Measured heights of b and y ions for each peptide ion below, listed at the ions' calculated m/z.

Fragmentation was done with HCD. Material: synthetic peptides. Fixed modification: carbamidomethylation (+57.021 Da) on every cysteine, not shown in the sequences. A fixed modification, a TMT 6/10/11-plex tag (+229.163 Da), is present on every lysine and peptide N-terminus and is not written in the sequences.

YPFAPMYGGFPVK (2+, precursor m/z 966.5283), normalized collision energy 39
> 376.276 [51] <y1>
> 393.234 [100] <b1>
> 475.344 [4] <y2>
> 490.286 [10] <b2>
> 572.397 [95] <y3>
> 612.836 [4] <y9 2+>
> 637.355 [30] <b3>
> 648.355 [1] <y10 2+>
> 708.392 [32] <b4>
> 719.465 [10] <y4>
> 776.487 [9] <y5>
> 833.508 [19] <y6>
> 936.485 [5] <b6>
> 996.572 [9] <y7>
> 1099.548 [2] <b7>
> 1127.612 [3] <y8>
> 1213.591 [3] <b9>
> 1224.665 [18] <y9>
> 1295.702 [3] <y10>
> 1360.660 [3] <b10>
> 1539.823 [4] <y12>

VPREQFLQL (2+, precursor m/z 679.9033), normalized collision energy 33
> 132.102 [2] <y1>
> 260.160 [12] <y2>
> 329.239 [52] <b1>
> 356.221 [9] <b4 2+>
> 373.245 [3] <y3>
> 420.250 [7] <b5 2+>
> 493.785 [12] <b6 2+>
> 550.327 [35] <b7 2+>
> 582.393 [3] <b3>
> 614.356 [100] <b8 2+>
> 711.435 [3] <b4>
> 839.494 [2] <b5>
> 986.562 [4] <b6>
> 1030.568 [43] <y8>
> 1099.646 [11] <b7>

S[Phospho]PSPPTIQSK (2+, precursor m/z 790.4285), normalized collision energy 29
> 376.276 [14] <y1>
> 397.169 [100] <b1>
> 451.779 [1] <y6 2+>
> 463.308 [19] <y2>
> 500.305 [31] <y7 2+>
> 581.253 [9] <b3>
> 591.366 [18] <y3>
> 704.450 [8] <y4>
> 805.498 [4] <y5>
> 902.551 [10] <y6>
> 999.604 [81] <y7>
> 1086.636 [6] <y8>
> 1117.549 [2] <b8>
> 1183.688 [65] <y9>

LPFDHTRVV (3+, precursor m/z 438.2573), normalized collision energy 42
> 118.086 [2] <y1>
> 217.155 [2] <y2>
> 306.185 [2] <y5 2+>
> 343.254 [100] <b1>
> 373.256 [6] <y3>
> 420.234 [2] <b5 2+>
> 440.307 [4] <b2>
> 474.303 [23] <y4>
> 587.375 [4] <b3>
> 611.362 [14] <y5>
> 702.402 [11] <b4>
> 726.389 [5] <y6>
> 873.458 [2] <y7>

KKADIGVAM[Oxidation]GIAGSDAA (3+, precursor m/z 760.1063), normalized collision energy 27
> 161.092 [22] <y2>
> 276.119 [10] <y3>
> 363.151 [7] <y4>
> 420.173 [15] <y5>
> 491.210 [27] <y6>
> 565.879 [46] <b4 2+>
> 622.421 [10] <b5 2+>
> 650.931 [5] <b6 2+>
> 661.315 [2] <y8>
> 700.466 [39] <b7 2+>
> 735.984 [46] <b8 2+>
> 808.351 [2] <y9>
> 809.502 [39] <b9 2+>
> 838.013 [66] <b10 2+>
> 894.555 [100] <b11 2+>
> 930.073 [66] <b12 2+>
> 958.584 [22] <b13 2+>
> 1002.100 [12] <b14 2+>
> 1059.613 [20] <b15 2+>

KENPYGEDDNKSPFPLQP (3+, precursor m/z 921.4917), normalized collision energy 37
> 116.071 [53] <y1>
> 244.129 [13] <y2>
> 358.739 [27] <b2 2+>
> 415.760 [100] <b3 2+>
> 454.266 [16] <y4>
> 464.287 [31] <b4 2+>
> 545.818 [47] <b5 2+>
> 574.329 [29] <b6 2+>
> 587.428 [40] <b1>
> 638.851 [24] <b7 2+>
> 696.364 [49] <b8 2+>
> 716.471 [38] <b2>
> 753.877 [58] <b9 2+>
> 830.514 [64] <b3>
> 989.528 [44] <b11 2+>
> 1033.044 [40] <b12 2+>
> 1090.630 [13] <b5>
> 1155.104 [78] <b14 2+>
> 1203.631 [16] <b15 2+>
> 1391.721 [18] <b8>
> 1506.748 [13] <b9>

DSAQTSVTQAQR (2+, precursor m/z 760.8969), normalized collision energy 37
> 175.119 [71] <y1>
> 303.178 [10] <y2>
> 345.197 [81] <b1>
> 374.215 [15] <y3>
> 432.229 [38] <b2>
> 502.273 [13] <y4>
> 503.266 [37] <b3>
> 509.767 [3] <y9 2+>
> 603.321 [37] <y5>
> 631.325 [58] <b4>
> 702.389 [14] <y6>
> 732.373 [33] <b5>
> 789.421 [32] <y7>
> 819.405 [59] <b6>
> 890.469 [58] <y8>
> 918.473 [45] <b7>
> 1018.528 [37] <y9>
> 1019.521 [43] <b8>
> 1089.565 [35] <y10>
> 1147.579 [22] <b9>
> 1176.597 [100] <y11>
> 1218.616 [20] <b10>
> 1346.675 [23] <b11>

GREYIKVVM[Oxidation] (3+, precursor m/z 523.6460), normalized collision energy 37
> 166.053 [78] <y1>
> 222.150 [39] <b2 2+>
> 265.122 [30] <y2>
> 286.671 [43] <b3 2+>
> 368.203 [26] <b4 2+>
> 424.745 [22] <b5 2+>
> 443.293 [4] <b2>
> 572.335 [9] <b3>
> 603.374 [100] <b6 2+>
> 652.908 [91] <b7 2+>
> 702.442 [30] <b8 2+>
> 721.448 [9] <y4>
> 735.399 [9] <b4>
> 848.483 [39] <b5>

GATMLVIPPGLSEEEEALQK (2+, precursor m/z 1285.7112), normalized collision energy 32
> 358.229 [3] <b2>
> 376.276 [6] <y1>
> 459.276 [5] <b3>
> 504.334 [6] <y2>
> 590.317 [12] <b4>
> 617.418 [4] <y3>
> 688.456 [5] <y4>
> 703.401 [30] <b5>
> 779.912 [1] <y12 2+>
> 802.469 [77] <b6>
> 817.498 [3] <y5>
> 828.438 [21] <y13 2+>
> 915.553 [100] <b7>
> 946.541 [2] <y6>
> 1075.583 [2] <y7>
> 1291.658 [2] <y9>
> 1461.763 [4] <y11>
> 1558.816 [3] <y12>
> 1655.869 [24] <y13>
> 1768.953 [2] <y14>

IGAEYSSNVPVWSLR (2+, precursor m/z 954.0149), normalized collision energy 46
> 175.119 [97] <y1>
> 288.203 [18] <y2>
> 343.254 [59] <b1>
> 375.235 [15] <y3>
> 400.276 [67] <b2>
> 471.313 [52] <b3>
> 561.314 [14] <y4>
> 600.355 [100] <b4>
> 660.383 [3] <y5>
> 757.436 [26] <y6>
> 763.419 [34] <b5>
> 850.451 [22] <b6>
> 856.504 [7] <y7>
> 937.483 [17] <b7>
> 970.547 [3] <y8>
> 1051.526 [38] <b8>
> 1057.579 [4] <y9>
> 1144.611 [3] <y10>
> 1150.594 [5] <b9>
> 1307.674 [4] <y11>
> 1564.775 [2] <y14>

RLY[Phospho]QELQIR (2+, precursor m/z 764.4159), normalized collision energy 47
> 175.119 [100] <y1>
> 288.203 [19] <y2>
> 386.271 [25] <b1>
> 416.262 [8] <y3>
> 435.725 [14] <b4 2+>
> 499.355 [4] <b2>
> 500.247 [21] <b5 2+>
> 529.346 [20] <y4>
> 556.789 [4] <b6 2+>
> 658.388 [3] <y5>
> 742.385 [5] <b3>
> 786.447 [3] <y6>
> 870.444 [4] <b4>
> 999.486 [7] <b5>
> 1112.570 [2] <b6>

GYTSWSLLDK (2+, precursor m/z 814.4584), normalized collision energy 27
> 287.192 [8] <b1>
> 376.276 [100] <y1>
> 450.255 [15] <b2>
> 491.303 [16] <y2>
> 551.303 [11] <b3>
> 604.387 [11] <y3>
> 638.335 [10] <b4>
> 717.471 [7] <y4>
> 804.503 [14] <y5>
> 824.414 [9] <b5>
> 911.446 [7] <b6>
> 990.582 [4] <y6>
> 1024.530 [6] <b7>
> 1077.614 [5] <y7>
> 1137.614 [5] <b8>
> 1178.662 [5] <y8>
> 1252.641 [24] <b9>
> 1341.725 [2] <y9>

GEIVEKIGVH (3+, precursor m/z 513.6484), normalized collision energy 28
> 156.077 [78] <y1>
> 255.145 [6] <y2>
> 312.167 [10] <y3>
> 391.758 [6] <y5 2+>
> 416.234 [4] <b2>
> 425.251 [7] <y4>
> 456.279 [5] <y6 2+>
> 505.813 [2] <y7 2+>
> 529.318 [9] <b3>
> 557.847 [29] <b6 2+>
> 562.355 [2] <y8 2+>
> 614.389 [20] <b7 2+>
> 626.877 [2] <y9 2+>
> 628.387 [4] <b4>
> 642.900 [47] <b8 2+>
> 692.434 [100] <b9 2+>
> 757.429 [3] <b5>
> 911.551 [1] <y6>